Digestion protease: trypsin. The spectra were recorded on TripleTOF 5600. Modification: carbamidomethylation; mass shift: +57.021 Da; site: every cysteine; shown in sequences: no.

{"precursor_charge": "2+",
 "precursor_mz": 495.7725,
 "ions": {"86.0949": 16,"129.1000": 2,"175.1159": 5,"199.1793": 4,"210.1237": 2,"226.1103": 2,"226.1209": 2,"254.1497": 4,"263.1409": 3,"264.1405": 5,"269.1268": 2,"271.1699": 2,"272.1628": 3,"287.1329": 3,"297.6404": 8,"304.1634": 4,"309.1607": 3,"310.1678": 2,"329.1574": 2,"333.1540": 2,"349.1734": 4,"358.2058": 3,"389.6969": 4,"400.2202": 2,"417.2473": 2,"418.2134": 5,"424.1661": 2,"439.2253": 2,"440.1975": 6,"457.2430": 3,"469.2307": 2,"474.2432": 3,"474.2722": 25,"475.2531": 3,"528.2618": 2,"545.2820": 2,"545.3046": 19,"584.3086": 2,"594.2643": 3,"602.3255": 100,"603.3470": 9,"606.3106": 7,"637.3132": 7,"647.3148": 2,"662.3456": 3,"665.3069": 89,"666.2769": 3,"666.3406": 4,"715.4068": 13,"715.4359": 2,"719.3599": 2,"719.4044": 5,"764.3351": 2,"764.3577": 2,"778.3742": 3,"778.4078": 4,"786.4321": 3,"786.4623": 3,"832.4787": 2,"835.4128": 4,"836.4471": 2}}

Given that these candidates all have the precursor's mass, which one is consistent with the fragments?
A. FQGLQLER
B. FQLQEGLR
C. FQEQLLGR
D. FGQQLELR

A
In terms of matched b and y ions, the counts are 7 for A, 5 for B, 3 for C and 4 for D.

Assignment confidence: very strong, 99%
Assigned peaks: y4 = 545.3046, imm(L/I) = 86.0949, y6 = 715.4068, y1 = 175.1159, y2 = 304.1634, y2-NH3 = 287.1329, y6^2 = 358.2058, b3 = 333.1540, y3-NH3 = 400.2202, y3 = 417.2473